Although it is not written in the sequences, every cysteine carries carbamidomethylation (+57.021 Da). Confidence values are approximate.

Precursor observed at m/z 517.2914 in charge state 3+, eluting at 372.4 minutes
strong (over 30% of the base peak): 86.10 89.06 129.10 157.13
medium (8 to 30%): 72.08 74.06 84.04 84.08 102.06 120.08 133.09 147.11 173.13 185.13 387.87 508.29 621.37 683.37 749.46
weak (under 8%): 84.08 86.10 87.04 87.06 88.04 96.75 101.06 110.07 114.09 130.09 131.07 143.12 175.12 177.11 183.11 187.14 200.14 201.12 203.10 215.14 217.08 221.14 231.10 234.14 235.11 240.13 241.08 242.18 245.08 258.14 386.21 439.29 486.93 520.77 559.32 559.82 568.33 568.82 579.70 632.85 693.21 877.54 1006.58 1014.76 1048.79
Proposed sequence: AITEEEKKISVFR [99%]
Modified residues: none
Formula: C69H116N18O22
Theoretical neutral mass: 1548.8512 Da
Mass error: +0.8 ppm
Intensity explained: 64%
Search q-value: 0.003
Protein match: 60S ribosomal protein L13 (TRIADDRAFT_37040, B3RIP5)
Position in protein: 168-180
Neutral mass: 1548.852 Da
Stretches of unproven order: A1-I2, S10-F12
Fragment annotation: 72.08 [imm V], 74.06 [imm T], 84.04 [imm E-18], 84.08 [imm K-17], 86.10 [imm L/I], 102.06 [imm E], 120.08 [imm F], 157.13 [a(2)], 173.13 [internal-IS-28], 175.12 [y(1)], 183.11 [internal-IS-18], 185.13 [b(2)], 187.14 [internal-IT-28], 201.12 [internal-IS], 203.10 [internal-TE-28], 215.14 [internal-IT], 231.10 [internal-TE], 240.13 [internal-EK-18], 242.18 [internal-KI], 258.14 [internal-EK], 439.29 [y(7)(2+)], 508.29 [y(4)], 559.32 [y(9)-18(2+)], 568.33 [y(9)(2+)], 621.37 [y(5)], 632.85 [y(10)(2+)], 683.37 [y(11)(2+)], 749.46 [y(6)]

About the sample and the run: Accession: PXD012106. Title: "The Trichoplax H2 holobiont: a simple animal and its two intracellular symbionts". Taxonomy: Trichoplax sp. H2. Experimental condition: material: whole animals. The digesting enzyme was trypsin. Acquisition details: instrument Q Exactive, fragmentation HCD.